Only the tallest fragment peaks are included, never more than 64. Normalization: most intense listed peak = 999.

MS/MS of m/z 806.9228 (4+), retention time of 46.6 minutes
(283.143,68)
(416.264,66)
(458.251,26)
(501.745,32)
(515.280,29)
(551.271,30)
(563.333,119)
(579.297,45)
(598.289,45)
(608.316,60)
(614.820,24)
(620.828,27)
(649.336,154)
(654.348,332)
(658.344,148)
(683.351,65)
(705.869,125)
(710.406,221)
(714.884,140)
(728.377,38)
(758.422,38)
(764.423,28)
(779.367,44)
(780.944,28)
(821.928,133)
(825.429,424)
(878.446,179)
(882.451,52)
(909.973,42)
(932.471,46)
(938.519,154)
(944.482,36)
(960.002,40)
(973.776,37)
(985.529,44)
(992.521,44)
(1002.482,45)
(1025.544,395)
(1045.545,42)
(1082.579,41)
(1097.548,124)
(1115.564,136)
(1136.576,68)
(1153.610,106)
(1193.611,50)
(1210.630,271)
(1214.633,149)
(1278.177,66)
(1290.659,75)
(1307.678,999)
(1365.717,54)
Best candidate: TDK[+57.0215]IKDEDIVTLVDQFPGQSIDFFGALR
Confidence in the match: long shot, 35%
Other candidates: [+57.0215]-TDKIKDEDIVTLVDQFPGQSIDFFGALR - long shot, 15%; TDKIK[+57.0215]DEDIVTLVDQFPGQSIDFFGALR - long shot, 10%; TD[+57.0215]KIKDEDIVTLVDQFPGQSIDFFGALR - long shot, 10%; none of these - long shot, 30%
The doubt is over which residue is modified.
Neutral mass: 3223.662 Da
Peak identities (first sequence): y(12) = 1307.678, y(7) = 825.429, y(9) = 1025.544, y(12)++ = 654.348, y(11) = 1210.630, y(6) = 710.406, y(8) = 938.519, b(11)-H2O++ = 649.336, b(10) = 1214.633, b(11)++ = 658.344, b(12)++ = 714.884, b(9) = 1115.564, b(14)++ = 821.928, b(12)-H2O++ = 705.869, b(9)-H2O = 1097.548, y(5) = 563.333, y(10) = 1153.610, y(12)-NH3 = 1290.659, y(10)-NH3 = 1136.576, internal-PGQ = 283.143, y(4) = 416.264, y(11)-NH3 = 1193.611, b(8) = 1002.482, internal-PGQSID = 598.289, b(6) = 758.422, b(8)++ = 501.745, b(4) = 515.280, b(13)++ = 764.423

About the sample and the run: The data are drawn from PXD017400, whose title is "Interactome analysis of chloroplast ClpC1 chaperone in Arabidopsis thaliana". The sample comes from Arabidopsis thaliana. In vivo substrate trapping of the chloroplast chaperone CLPC1 in Arabidopsis thaliana. Rosette leaf extracts from plants expressing STREPII-tagged CLPC1 wild type or a Walker B trap mutant were affinity purified and analysed by gel-slice LC-MS/MS to find enriched interactors. Experimental condition: material: rosette leaf, StrepTactin affinity eluate. The peptides come from proteins digested with trypsin. The instrument in this experiment was Q Exactive.